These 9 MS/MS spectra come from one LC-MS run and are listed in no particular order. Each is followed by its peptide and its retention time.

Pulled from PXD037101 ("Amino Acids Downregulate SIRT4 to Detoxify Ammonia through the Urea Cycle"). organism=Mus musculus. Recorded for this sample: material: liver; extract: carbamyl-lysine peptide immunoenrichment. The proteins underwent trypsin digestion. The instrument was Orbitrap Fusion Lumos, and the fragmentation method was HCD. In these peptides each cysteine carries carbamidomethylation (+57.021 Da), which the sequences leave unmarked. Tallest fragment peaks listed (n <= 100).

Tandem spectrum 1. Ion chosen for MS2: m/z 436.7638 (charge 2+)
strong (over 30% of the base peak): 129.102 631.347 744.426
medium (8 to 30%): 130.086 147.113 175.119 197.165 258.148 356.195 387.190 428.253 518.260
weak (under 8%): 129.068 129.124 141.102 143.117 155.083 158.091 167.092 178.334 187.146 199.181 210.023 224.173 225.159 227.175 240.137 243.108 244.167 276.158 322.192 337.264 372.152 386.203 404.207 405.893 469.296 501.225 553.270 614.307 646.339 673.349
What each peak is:
  147.113 y1
  276.158 y2
  404.207 y3
  518.260 y4
  631.347 y5
  744.426 y6
  129.102 y1-H2O
  130.086 y1-NH3
  258.148 y2-H2O
  386.203 y3-H2O
  387.190 y3-NH3
  501.225 y4-NH3
  614.307 y5-NH3
  224.173 b2-H2O
  225.159 b2-NH3
  337.264 b3-H2O
  428.253 precursor-NH3^2
  199.181 int. LL-CO
  227.175 int. LL
  243.108 int. NQ
  356.195 int. LNQ
  372.152 int. NQE
Plausible peptides:
1. KLLNQEK (99%)
Recorded at 8.9 min

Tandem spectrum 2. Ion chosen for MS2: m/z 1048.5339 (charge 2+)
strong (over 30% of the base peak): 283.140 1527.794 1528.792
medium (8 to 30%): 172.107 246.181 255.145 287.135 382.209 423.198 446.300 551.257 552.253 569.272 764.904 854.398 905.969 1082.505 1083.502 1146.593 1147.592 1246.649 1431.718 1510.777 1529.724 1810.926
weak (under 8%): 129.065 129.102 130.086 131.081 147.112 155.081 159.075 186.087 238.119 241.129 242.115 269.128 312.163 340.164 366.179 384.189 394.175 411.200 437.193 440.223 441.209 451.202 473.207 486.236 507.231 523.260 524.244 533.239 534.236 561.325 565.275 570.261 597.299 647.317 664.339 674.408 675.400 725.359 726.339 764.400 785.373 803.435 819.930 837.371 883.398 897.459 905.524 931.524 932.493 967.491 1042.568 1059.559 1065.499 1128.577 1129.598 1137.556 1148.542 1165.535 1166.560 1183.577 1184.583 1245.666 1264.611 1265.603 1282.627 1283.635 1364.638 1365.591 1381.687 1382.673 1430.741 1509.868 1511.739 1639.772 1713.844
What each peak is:
  147.112 y1
  246.181 y2
  446.300 y4
  561.325 y5
  674.408 y6
  803.435 y7
  931.524 y8
  1059.559 y9
  1146.593 y10
  1245.666 y11
  1430.741 y13
  1527.794 y14
  764.400 y14^2
  129.065 b2
  186.087 b3
  287.135 b4
  384.189 b5
  441.209 b6
  569.272 b7
  129.102 y1-H2O
  130.086 y1-NH3
  1128.577 y10-H2O
  1510.777 y14-NH3
  819.930 y15-NH3^2
  269.128 b4-H2O
  366.179 b5-H2O
  423.198 b6-H2O
  551.257 b7-H2O
  1148.542 b13-NH3
  283.140 int. PGQ
  340.164 int. GQPG
  382.209 int. PGQV
  411.200 int. QPGQ
  565.275 int. PGQPGQ
  597.299 int. PGQVSQ
  1147.592 y10 13C
Plausible peptides:
1. GAGTPGQPGQVSQQELDTVVK (99%)
Recorded at 34.2 min

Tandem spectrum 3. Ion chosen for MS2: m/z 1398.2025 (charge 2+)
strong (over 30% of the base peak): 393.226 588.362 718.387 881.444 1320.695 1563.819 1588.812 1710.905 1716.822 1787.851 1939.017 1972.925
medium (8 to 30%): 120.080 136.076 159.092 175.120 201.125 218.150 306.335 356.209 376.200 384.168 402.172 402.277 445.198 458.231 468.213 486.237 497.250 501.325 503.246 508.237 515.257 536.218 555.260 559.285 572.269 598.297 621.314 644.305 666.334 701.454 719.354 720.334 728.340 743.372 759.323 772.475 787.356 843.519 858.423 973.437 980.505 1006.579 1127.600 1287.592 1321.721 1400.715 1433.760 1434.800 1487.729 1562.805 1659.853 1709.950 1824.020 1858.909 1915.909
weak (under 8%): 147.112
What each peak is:
  147.112 y1
  218.150 y2
  402.277 y4
  588.362 y6
  701.454 y7
  772.475 y8
  843.519 y9
  1006.579 y10
  1320.695 y13
  1433.760 y14
  1562.805 y15
  402.172 b4
  515.257 b5
  644.305 b6
  759.323 b7
  973.437 b9
  201.125 y2-NH3
  384.168 b4-H2O
  497.250 b5-H2O
  120.080 imm(F)
  136.076 imm(Y)
  159.092 imm(W)
  1563.819 y15 13C
Plausible peptides:
1. AGWSLEDVDLFEINEAYAALSVAIAK (90%)
Recorded at 57.1 min

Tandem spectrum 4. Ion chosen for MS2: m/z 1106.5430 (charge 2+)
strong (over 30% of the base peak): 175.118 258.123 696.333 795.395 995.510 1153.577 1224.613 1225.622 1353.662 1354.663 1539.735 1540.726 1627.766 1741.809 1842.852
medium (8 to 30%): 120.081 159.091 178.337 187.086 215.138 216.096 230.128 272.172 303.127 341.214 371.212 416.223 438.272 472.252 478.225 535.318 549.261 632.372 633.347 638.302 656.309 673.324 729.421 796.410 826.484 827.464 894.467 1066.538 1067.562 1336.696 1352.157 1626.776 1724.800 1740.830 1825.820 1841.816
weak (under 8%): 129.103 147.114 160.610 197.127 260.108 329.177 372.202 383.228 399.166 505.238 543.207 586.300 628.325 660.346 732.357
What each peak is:
  175.118 y1
  478.225 y4
  549.261 y5
  696.333 y6
  795.395 y7
  894.467 y8
  995.510 y9
  1066.538 y10
  1153.577 y11
  1224.613 y12
  1353.662 y13
  1539.735 y14
  1626.776 y15
  1740.830 y16
  258.123 b2
  371.212 b3
  472.252 b4
  586.300 b5
  673.324 b6
  656.309 b6-NH3
  230.128 a2
  197.127 int. IT-H2O
  215.138 int. IT
  216.096 int. TN
  303.127 int. TNS
  120.081 imm(F)
  159.091 imm(W)
  1225.622 y12 13C
  1354.663 y13 13C
Plausible peptides:
1. AWITNSWEASATVVFASTDR (99%)
Recorded at 57.7 min

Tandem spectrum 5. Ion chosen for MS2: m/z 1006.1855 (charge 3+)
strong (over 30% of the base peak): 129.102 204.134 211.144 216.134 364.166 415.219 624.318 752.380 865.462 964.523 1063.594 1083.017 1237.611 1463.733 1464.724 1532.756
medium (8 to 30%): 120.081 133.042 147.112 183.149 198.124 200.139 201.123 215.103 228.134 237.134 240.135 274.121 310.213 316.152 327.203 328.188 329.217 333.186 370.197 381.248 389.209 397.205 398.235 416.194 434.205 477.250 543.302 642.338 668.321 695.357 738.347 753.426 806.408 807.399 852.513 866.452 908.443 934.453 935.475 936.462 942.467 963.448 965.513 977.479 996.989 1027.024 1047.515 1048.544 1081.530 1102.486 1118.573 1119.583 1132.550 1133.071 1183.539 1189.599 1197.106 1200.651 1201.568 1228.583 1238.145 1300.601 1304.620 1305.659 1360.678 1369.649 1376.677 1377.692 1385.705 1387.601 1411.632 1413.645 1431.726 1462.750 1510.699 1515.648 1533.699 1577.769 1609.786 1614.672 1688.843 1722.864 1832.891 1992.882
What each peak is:
  147.112 y1
  204.134 y2
  364.166 y3
  477.250 y4
  624.318 y5
  695.357 y6
  752.380 y7
  865.462 y8
  964.523 y9
  1063.594 y10
  1200.651 y11
  1360.678 y12
  1431.726 y13
  1532.756 y14
  1688.843 y16
  1832.891 y18
  996.989 y19^2
  1047.515 y20^2
  1083.017 y21^2
  1132.550 y22^2
  1237.611 y24^2
  215.103 b2
  328.188 b3
  415.219 b4
  852.513 b8
  1385.705 b14
  977.479 b19^2
  1027.024 b20^2
  1133.071 b22^2
  1197.106 b24^2
  129.102 y1-H2O
  908.443 y18-NH3^2
  397.205 b4-H2O
  183.149 int. PL-CO
  198.124 int. SK-H2O
  201.123 int. LS
  211.144 int. PL
  216.134 int. SK
  237.134 int. HV
  274.121 int. LC
  310.213 int. PLV
  316.152 int. DLS
  329.217 int. LSK
  381.248 int. PLVA
  120.081 imm(F)
  133.042 imm(C(cam))
Plausible peptides:
1. VDLSKPLVATCGSGVTACHVVLGAFLCGK (99%)
Looks chimeric with: AFNTISAWALQSGTLDASR/2 at m/z 1005.01, with y3 333.186, b4 434.205, y9 934.453, y11 1118.573
Recorded at 48.9 min

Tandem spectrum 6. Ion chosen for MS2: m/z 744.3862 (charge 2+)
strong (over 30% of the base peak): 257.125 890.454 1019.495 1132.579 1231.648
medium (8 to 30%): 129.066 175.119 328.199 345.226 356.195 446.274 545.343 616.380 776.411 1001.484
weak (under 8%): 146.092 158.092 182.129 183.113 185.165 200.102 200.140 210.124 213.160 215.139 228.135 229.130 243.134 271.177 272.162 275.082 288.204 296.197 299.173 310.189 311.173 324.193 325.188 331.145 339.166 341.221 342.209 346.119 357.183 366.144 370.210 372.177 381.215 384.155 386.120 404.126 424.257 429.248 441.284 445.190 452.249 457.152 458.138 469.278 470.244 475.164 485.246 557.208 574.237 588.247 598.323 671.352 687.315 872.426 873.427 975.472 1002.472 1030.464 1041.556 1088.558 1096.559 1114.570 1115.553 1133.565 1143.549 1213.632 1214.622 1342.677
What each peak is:
  175.119 y1
  288.204 y2
  345.226 y3
  446.274 y4
  545.343 y5
  616.380 y6
  776.411 y7
  890.454 y8
  1019.495 y9
  1132.579 y10
  1231.648 y11
  129.066 b2
  257.125 b3
  356.195 b4
  469.278 b5
  598.323 b6
  1143.549 b11
  158.092 y1-NH3
  271.177 y2-NH3
  328.199 y3-NH3
  429.248 y4-NH3
  873.427 y8-NH3
  1001.484 y9-H2O
  1002.472 y9-NH3
  1114.570 y10-H2O
  1115.553 y10-NH3
  1213.632 y11-H2O
  1214.622 y11-NH3
  1342.677 y12-NH3
  671.352 y12-H2O^2
  339.166 b4-NH3
  452.249 b5-NH3
  229.130 a3
  441.284 a5
  185.165 int. VI-CO
  200.102 int. AQ
  200.140 int. QV-CO
  213.160 int. VI
  215.139 int. IE-CO
  228.135 int. QV
  243.134 int. IE
  272.162 int. AVT
  275.082 int. NC
  299.173 int. AQV
  331.145 int. CAV
  341.221 int. QVI
  346.119 int. NCA
  404.126 int. ENC
  445.190 int. NCAV
  475.164 int. ENCA
Plausible peptides:
1. GAQVIENCAVTGIR (99%)
Recorded at 31.3 min

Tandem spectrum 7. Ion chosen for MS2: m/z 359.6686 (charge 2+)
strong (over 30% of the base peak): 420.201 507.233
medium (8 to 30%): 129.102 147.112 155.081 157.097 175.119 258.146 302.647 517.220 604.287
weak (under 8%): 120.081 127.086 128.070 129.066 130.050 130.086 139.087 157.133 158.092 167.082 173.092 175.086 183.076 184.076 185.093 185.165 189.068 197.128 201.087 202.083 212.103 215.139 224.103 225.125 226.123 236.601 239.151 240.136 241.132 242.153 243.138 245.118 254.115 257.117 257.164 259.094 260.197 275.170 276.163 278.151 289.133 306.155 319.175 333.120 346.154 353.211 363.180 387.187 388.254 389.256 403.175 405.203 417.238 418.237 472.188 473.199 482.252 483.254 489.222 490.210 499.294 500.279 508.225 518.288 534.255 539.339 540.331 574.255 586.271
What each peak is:
  175.119 y1
  363.180 y3
  420.201 y4
  507.233 y5
  604.287 y6
  302.647 y6^2
  212.103 b3
  158.092 y1-NH3
  289.133 y2-NH3
  346.154 y3-NH3
  403.175 y4-NH3
  489.222 y5-H2O
  490.210 y5-NH3
  245.118 y5-H2O^2
  586.271 y6-H2O
  127.086 int. GP-CO
  155.081 int. GP
  157.097 int. PS-CO
  167.082 int. PS-H2O
  185.093 int. PS
  189.068 int. GM
  202.083 int. SGG
  333.120 int. SGGM
Plausible peptides:
1. GGPSGGMR (99%)
Recorded at 2.6 min

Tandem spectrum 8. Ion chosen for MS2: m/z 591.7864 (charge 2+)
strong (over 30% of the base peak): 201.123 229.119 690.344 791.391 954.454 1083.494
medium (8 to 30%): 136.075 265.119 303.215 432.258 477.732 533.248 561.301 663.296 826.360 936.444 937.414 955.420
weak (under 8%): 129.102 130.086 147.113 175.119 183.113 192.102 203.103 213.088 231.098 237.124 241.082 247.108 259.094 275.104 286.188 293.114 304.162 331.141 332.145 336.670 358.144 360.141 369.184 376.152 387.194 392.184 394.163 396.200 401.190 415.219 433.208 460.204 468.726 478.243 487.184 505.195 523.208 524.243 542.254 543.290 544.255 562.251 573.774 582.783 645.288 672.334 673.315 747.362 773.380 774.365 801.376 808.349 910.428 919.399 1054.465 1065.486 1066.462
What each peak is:
  147.113 y1
  303.215 y2
  432.258 y3
  561.301 y4
  690.344 y5
  791.391 y6
  396.200 y6^2
  954.454 y7
  477.732 y7^2
  1083.494 y8
  542.254 y8^2
  229.119 b2
  392.184 b3
  129.102 y1-H2O
  130.086 y1-NH3
  286.188 y2-NH3
  543.290 y4-H2O
  672.334 y5-H2O
  673.315 y5-NH3
  336.670 y5-H2O^2
  773.380 y6-H2O
  774.365 y6-NH3
  387.194 y6-H2O^2
  936.444 y7-H2O
  468.726 y7-H2O^2
  1065.486 y8-H2O
  533.248 y8-H2O^2
  201.123 a2
  582.783 precursor-H2O^2
  203.103 int. TE-CO
  213.088 int. TE-H2O
  231.098 int. TE
  237.124 int. YT-CO
  241.082 int. EE-H2O
  247.108 int. YT-H2O
  259.094 int. EE
  265.119 int. YT
  275.104 int. EY-H2O
  293.114 int. EY
  360.141 int. TEE
  376.152 int. EYT-H2O
  394.163 int. EYT
  523.208 int. EYTE
  136.075 imm(Y)
Plausible peptides:
1. VEYTEEERK (99%)
Recorded at 15.1 min

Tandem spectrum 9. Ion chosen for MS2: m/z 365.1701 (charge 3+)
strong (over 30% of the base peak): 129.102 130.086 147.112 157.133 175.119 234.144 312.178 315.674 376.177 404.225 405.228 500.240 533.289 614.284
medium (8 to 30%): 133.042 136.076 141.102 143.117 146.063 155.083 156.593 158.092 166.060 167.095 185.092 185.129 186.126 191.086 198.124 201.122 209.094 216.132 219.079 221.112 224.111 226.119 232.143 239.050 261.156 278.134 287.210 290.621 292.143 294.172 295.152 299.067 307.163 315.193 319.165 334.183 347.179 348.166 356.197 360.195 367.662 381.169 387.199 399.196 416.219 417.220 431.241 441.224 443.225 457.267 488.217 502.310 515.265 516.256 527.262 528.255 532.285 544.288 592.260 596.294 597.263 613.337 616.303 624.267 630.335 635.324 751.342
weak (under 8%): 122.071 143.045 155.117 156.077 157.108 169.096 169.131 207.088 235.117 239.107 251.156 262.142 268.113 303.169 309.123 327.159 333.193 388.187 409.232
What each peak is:
  175.119 y1
  312.178 y2
  156.593 y2^2
  500.240 y4
  614.284 y5
  751.342 y6
  376.177 y6^2
  327.159 y8^3
  157.108 y1-H2O
  158.092 y1-NH3
  295.152 y2-NH3
  597.263 y5-NH3
  367.662 y6-NH3^2
Plausible peptides:
1. NDLHNGMHR (99%)
Recorded at 11.3 min